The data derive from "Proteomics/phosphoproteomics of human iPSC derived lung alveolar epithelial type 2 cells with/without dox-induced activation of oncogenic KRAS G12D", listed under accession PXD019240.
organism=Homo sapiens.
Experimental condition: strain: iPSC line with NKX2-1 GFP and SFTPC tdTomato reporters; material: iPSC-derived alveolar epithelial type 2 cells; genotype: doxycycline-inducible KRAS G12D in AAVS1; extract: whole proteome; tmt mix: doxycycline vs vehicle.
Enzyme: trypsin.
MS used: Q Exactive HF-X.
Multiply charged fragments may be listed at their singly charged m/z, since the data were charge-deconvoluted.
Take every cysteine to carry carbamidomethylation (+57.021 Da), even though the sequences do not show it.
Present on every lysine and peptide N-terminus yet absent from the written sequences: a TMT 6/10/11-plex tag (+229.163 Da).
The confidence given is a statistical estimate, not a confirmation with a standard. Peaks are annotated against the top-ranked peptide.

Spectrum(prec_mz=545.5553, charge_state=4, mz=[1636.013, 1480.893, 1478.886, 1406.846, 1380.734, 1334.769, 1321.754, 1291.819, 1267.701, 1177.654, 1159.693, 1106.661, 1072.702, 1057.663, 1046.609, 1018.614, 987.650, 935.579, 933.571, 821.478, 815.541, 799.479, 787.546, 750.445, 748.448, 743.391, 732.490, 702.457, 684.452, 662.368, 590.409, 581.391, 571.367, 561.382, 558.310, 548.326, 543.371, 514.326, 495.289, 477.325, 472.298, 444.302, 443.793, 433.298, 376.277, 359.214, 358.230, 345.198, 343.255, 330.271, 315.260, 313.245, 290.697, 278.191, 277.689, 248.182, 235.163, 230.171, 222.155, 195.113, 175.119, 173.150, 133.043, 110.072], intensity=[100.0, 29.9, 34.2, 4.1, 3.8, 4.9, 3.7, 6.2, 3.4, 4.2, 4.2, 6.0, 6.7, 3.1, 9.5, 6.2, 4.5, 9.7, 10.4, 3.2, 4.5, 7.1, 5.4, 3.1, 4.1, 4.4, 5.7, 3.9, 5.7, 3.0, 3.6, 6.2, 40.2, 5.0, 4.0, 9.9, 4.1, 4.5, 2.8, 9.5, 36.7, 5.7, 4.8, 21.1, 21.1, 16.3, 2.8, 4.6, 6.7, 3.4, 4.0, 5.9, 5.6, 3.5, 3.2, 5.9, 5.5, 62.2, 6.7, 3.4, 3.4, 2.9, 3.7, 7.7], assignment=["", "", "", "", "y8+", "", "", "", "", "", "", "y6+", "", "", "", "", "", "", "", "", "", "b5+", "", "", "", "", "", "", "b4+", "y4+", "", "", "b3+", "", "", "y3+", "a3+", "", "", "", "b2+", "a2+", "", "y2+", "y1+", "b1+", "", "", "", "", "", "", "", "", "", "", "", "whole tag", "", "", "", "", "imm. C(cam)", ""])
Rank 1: ELVLDNCKSNDGK [99%]
PTMs: only the fixed ones | Elemental formula: C84[13C]12H162N21[15N]3O30S | Calculated mass: 2178.1923 Da | Mass error: -0.1 ppm | Matched intensity: 38% | Backbone bonds with an ion: 10 of 12 | Precursor neutral mass: 2178.192 Da | Order taken from the database: N6-C7, K8-S9